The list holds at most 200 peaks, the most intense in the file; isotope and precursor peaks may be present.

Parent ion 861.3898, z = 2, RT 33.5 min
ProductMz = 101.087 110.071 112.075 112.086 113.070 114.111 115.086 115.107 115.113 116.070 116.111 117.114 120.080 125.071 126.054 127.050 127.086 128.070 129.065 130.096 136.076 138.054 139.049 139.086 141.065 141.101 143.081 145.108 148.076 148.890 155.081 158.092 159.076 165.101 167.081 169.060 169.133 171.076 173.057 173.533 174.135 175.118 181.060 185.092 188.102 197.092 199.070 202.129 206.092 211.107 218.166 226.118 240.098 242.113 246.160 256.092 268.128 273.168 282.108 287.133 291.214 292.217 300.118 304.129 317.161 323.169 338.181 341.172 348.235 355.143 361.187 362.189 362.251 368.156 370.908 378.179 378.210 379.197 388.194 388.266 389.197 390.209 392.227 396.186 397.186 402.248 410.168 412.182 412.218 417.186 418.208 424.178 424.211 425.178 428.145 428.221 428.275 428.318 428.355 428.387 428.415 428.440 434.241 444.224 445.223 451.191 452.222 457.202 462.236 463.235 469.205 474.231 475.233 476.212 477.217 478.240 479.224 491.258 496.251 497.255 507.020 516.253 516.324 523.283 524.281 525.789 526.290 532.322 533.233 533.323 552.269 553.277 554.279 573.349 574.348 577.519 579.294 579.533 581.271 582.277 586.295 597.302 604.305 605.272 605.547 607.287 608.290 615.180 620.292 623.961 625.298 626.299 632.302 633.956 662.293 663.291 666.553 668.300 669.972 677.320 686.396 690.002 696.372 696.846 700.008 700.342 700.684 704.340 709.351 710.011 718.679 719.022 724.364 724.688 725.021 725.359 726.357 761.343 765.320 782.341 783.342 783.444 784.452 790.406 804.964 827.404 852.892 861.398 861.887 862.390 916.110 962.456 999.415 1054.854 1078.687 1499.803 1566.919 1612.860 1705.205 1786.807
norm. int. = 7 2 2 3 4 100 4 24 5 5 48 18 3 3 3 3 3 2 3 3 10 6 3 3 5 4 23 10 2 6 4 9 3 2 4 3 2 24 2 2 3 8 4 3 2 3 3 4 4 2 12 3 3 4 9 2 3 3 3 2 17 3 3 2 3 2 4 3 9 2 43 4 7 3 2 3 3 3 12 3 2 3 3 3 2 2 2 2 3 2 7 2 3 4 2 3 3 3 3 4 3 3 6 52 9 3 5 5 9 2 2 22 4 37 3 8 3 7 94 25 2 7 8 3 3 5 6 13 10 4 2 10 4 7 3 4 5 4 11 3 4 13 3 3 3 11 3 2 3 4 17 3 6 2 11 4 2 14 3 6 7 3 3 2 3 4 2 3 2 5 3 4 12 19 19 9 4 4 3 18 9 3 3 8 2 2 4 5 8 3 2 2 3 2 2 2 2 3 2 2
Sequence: (itraq4)-TDTYVTDNGDGTYR (secure, 99%)
Modifications: an iTRAQ 4-plex tag on the N-terminus
Calculated monoisotopic mass: 1720.7662 Da
Mass error: -0.7 ppm
Backbone bonds with an ion: 10 of 13
From protein: Filamin-C (FLNC, Q14315)
Taxon: Homo sapiens
Neutral mass: 1720.765 Da
What each peak is: 175.118 [y1+]; 338.181 [y2+]; 496.251 [y4+]; 668.300 [y6+]; 782.341 [y7+]; 246.160 [b1+]; 361.187 [b2+]; 462.236 [b3+]; 625.298 [b4+]; 724.364 [b5+]; 158.092 [y1-NH3+]; 478.240 [y4-H2O+]; 479.224 [y4-NH3+]; 765.320 [y7-NH3+]; 444.224 [b3-H2O+]; 607.287 [b4-H2O+]; 218.166 [a1+]; 434.241 [a3+]; 597.302 [a4+]; 696.372 [a5+]; 852.892 [p-NH3++]; 112.086 [immonium R-NH3]; 136.076 [immonium Y]; 145.108 [intact tag]; 114.111 [reporter]; 115.107 [reporter]; 115.113 [reporter]; 116.111 [reporter]; 117.114 [reporter]; 362.189 [b2+ M+1]; 445.223 [b3-H2O+ M+1]; 463.235 [b3+ M+1]; 497.255 [y4+ M+1]; 608.290 [b4-H2O+ M+1]; 626.299 [b4+ M+1]; 783.342 [y7+ M+1]

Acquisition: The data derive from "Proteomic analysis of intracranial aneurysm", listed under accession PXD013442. The material is from Homo sapiens. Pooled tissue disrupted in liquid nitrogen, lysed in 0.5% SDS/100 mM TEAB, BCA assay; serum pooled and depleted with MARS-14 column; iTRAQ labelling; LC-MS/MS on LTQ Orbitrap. The digestion used trypsin. Data were collected with HCD fragmentation on LTQ Orbitrap.